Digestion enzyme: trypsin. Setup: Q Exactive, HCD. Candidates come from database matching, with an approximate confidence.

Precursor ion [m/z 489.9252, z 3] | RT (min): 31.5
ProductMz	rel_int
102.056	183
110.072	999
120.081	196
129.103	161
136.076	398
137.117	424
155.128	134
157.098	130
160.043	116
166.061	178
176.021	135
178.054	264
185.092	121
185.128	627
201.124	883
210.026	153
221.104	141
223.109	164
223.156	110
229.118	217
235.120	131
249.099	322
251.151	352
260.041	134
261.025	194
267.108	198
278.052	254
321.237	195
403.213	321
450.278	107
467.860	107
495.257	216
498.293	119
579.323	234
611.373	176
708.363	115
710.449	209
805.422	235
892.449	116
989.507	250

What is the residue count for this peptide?
It has 12 residues.

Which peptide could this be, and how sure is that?
* DLLHPSPEEEK(+8.01)R(+10.01) [0.99]

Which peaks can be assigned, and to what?
y1 = 185.128, y2 = 321.237, y3 = 450.278, y4 = 579.323, y5 = 708.363, y6 = 805.422, y6^2 = 403.213, y7 = 892.449, y8 = 989.507, y8^2 = 495.257, b2 = 229.118, a2 = 201.124, int. PS-CO = 157.098, int. PS = 185.092, int. LH-CO = 223.156, int. HP = 235.120, int. LH = 251.151, Imm-E = 102.056, Imm-H = 110.072